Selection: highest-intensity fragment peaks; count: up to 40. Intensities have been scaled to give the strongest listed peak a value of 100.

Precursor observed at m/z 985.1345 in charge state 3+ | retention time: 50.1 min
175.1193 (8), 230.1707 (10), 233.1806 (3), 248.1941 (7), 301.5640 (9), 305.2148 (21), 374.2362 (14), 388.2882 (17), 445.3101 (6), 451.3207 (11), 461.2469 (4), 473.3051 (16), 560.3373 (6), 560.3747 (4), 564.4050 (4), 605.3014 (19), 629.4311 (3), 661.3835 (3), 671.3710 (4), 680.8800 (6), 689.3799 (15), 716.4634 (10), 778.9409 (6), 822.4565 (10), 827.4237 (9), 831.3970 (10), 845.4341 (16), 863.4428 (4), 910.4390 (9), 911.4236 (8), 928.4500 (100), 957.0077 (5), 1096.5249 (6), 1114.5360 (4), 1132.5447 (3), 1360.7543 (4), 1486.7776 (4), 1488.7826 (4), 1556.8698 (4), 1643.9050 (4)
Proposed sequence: [TMTpro]-S[Phospho]VSESS[Phospho]PGDSPVK[TMTpro]PPEGSSGAAR, 0.65; or [TMTpro]-S[Phospho]VSES[Phospho]SPGDSPVK[TMTpro]PPEGSSGAAR, 0.15; or [TMTpro]-S[Phospho]VSESSPGDS[Phospho]PVK[TMTpro]PPEGSSGAAR, 0.10; or [TMTpro]-SVS[Phospho]ESS[Phospho]PGDSPVK[TMTpro]PPEGSSGAAR, 0.10
The doubt is over which residue is modified.
Species: Mus musculus | Observed mass: 2952.382 Da
Peaks accounted for (best match):
175.1193: y1
305.2148: intact tag
461.2469: y5
473.3051: b2-H3PO4
560.3373: b3-H3PO4
605.3014: y7
629.4311: PVK[TMTpro] internal
680.8800: y11^2
689.3799: b4-H3PO4
716.4634: SPVK[TMTpro] internal
778.9409: y13^2
822.4565: y14^2
831.3970: y9
910.4390: y10-H2O
911.4236: y10-NH3
928.4500: y10
957.0077: y17^2
1360.7543: y11
1556.8698: y13
1643.9050: y14

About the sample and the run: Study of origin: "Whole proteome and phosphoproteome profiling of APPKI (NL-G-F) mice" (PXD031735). The material is from Mus musculus. Enzyme: trypsin. Precursors were fragmented using HCD; instrument: Q Exactive HF.